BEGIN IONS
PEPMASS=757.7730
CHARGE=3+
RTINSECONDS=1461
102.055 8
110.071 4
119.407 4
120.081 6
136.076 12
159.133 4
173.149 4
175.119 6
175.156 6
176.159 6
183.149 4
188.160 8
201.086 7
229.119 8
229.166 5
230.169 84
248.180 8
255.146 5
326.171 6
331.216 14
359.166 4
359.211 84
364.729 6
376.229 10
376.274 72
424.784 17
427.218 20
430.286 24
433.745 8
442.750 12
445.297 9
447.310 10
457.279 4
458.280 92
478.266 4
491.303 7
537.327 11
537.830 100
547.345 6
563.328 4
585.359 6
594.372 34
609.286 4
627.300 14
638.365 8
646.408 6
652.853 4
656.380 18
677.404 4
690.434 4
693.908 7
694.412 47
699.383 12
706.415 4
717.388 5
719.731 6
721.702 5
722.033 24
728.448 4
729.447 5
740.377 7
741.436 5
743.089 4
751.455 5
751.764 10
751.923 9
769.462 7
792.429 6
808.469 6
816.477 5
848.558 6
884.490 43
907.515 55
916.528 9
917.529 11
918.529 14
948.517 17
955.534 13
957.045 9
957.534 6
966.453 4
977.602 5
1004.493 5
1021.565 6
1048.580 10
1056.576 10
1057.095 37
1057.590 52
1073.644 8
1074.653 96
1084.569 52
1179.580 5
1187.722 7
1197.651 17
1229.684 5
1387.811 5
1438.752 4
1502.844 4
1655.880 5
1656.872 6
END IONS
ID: [+229.1629]-EVPTLDAEIPEK[+229.1629]DK[+229.1629]
Conf.: 0.99
Mods: a TMT 6/10/11-plex tag on the N-terminus, a TMT 6/10/11-plex tag on K12 and a TMT 6/10/11-plex tag on K14; Molecular formula: C93[13C]12H174N19[15N]3O32; Precursor error: -0.3 ppm; Intensity explained: 69%; Bonds covered: 12 of 13; Protein: Lectin, mannose binding 1 like (LMAN1L, Q5F3E6); Neutral mass: 2270.297 Da; Residues whose order the peaks leave open: P3-T4
Annotated peaks:
mz,ion
376.27,y1+
491.30,y2+
848.56,y3+
424.78,y3++
977.60,y4+
1074.65,y5+
537.83,y5++
594.37,y6++
1387.81,y8+
694.41,y8++
1502.84,y9+
751.92,y9++
808.47,y10++
907.52,y12++
957.05,y13++
359.21,b1+
458.28,b2+
656.38,b4+
769.46,b5+
884.49,b6+
955.53,b7+
1084.57,b8+
1197.65,b9+
948.52,b13++
537.33,b3-H2O+
638.37,b4-H2O+
751.46,b5-H2O+
331.22,a1+
430.29,a2+
1056.58,a8+
751.76,p-H2O+++
201.09,internal-AE
229.12,internal-LD
427.22,internal-PTLD
627.30,internal-PTLDAE
699.38,internal-PEK[+229.1629]D
102.06,imm. E
230.17,intact tag

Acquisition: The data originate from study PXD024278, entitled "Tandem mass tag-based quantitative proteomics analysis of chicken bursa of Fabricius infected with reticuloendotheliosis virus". The sample was taken from Gallus gallus. Experimental condition: strain: specific-pathogen-free chicken; material: bursa of Fabricius; fraction: 8. Peptides were produced with trypsin as the protease. Data were collected with HCD fragmentation on Q Exactive Plus.